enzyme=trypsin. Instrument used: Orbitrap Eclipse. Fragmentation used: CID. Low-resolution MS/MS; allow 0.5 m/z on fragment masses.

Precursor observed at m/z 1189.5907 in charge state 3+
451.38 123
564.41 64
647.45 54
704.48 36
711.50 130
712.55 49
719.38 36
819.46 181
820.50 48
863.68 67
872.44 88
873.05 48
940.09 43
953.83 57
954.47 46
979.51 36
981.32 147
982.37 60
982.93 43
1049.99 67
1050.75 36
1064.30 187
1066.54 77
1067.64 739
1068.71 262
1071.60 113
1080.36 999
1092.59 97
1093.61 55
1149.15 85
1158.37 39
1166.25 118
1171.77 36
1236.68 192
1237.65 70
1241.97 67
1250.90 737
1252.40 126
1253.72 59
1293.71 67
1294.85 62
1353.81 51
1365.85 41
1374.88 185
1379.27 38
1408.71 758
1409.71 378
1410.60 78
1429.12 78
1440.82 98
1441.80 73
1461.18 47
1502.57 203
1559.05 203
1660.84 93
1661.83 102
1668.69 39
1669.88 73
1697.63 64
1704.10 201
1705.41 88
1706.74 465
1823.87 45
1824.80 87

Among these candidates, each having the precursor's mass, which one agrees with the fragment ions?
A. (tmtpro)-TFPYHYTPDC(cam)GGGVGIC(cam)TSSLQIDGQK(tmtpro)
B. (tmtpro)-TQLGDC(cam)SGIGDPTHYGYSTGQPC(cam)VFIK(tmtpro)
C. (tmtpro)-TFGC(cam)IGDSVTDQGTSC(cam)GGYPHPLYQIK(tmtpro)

B

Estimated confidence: very high
Annotated peaks: 451.38 -> y1 | 564.41 -> y2 | 711.50 -> y3 | 1067.64 -> y6 | 1353.81 -> y9 | 1440.82 -> y10 | 1660.84 -> y12 | 1823.87 -> y13 | 981.32 -> y14^2 | 1080.36 -> y16^2 | 1166.25 -> y18^2 | 1374.88 -> y22^2 | 1461.18 -> y24^2 | 647.45 -> b3 | 704.48 -> b4 | 819.46 -> b5 | 979.51 -> b6 | 1066.54 -> b7 | 1236.68 -> b9 | 1293.71 -> b10 | 1408.71 -> b11 | 872.44 -> b14^2 | 1064.30 -> b17^2 | 1379.27 -> b23^2 | 1429.12 -> b24^2 | 1502.57 -> b25^2 | 1559.05 -> b26^2 | 1365.85 -> y22-H2O^2 | 1149.15 -> b19-H2O^2 | 1250.90 -> b21^2 or y20^2 | 712.55 -> y3 M+1 | 820.50 -> b5 M+1 | 1068.71 -> y6 M+1 | 1237.65 -> b9 M+1 | 1409.71 -> b11 M+1 | 1441.80 -> y10 M+1 | 1661.83 -> y12 M+1